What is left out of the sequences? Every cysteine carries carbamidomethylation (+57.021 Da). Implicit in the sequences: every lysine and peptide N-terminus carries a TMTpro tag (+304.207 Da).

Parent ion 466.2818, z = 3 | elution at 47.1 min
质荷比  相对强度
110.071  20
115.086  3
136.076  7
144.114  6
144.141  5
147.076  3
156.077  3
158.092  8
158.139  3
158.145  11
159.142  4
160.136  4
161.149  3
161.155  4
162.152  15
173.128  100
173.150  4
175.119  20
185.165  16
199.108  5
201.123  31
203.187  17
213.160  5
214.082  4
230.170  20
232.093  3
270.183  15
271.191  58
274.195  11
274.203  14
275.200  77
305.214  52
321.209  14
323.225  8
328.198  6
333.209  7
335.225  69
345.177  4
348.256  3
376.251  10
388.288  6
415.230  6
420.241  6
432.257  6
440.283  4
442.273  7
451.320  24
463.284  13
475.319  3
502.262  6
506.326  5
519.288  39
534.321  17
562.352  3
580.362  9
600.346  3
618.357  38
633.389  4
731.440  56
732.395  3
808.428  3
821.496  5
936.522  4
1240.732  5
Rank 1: ASAVSPEK - good
Mods: only the fixed ones | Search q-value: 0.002 | Protein: Treacle protein (Tcof1, O08784) | Protein positions: 1212-1219 | Organism: Mus musculus
Peak identities:
305.214	whole tag
348.256	a1
376.251	b1
432.257	y5(2+)
451.320	y1
463.284	b2
506.326	a3
534.321	b3
562.352	y2-H2O
580.362	y2
633.389	b4

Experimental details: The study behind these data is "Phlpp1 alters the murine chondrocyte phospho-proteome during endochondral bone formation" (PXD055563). Organism: Mus musculus. Experimental condition: material: chondrocytes; extract: total protein (unenriched); fraction: 04. Proteolysis was carried out with trypsin. Instrument | Orbitrap Fusion Lumos.